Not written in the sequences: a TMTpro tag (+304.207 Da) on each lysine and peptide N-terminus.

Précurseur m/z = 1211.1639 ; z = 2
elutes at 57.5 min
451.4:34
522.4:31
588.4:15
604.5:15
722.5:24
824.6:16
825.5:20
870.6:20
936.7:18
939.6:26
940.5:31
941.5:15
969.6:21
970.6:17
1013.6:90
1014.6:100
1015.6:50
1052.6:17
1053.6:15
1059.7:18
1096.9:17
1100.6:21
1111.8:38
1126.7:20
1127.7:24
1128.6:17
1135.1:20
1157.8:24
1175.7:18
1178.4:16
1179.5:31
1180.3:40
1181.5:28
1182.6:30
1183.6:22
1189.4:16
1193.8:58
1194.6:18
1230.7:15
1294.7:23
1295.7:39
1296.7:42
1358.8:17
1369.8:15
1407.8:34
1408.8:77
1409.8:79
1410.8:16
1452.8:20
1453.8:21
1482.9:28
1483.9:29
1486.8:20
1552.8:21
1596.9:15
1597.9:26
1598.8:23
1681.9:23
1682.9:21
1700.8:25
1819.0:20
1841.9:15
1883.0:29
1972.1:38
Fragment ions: y1 (451.4); y2 (588.4); y6 (1014.6); y7 (1127.7); y9 (1369.8); y10 (1482.9); y11 (1597.9); b5 (824.6); b6 (939.6); b7 (1052.6); b8 (1181.5); b9 (1294.7); b10 (1407.8); b11-H2O (1486.8); y6+i (1015.6); y7+i (1128.6); y10+i (1483.9); y11+i (1598.8)
Likeliest peptide: IYGADDIELLPEAQ(deam)HK
Probability: 0.75
Not ruled out: none of these (prob. 0.25)

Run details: Taxon: Homo sapiens. Digested with trypsin. MS instrument: Orbitrap Fusion Lumos | fragmentation: CID. Fragment tolerance: 0.5 m/z.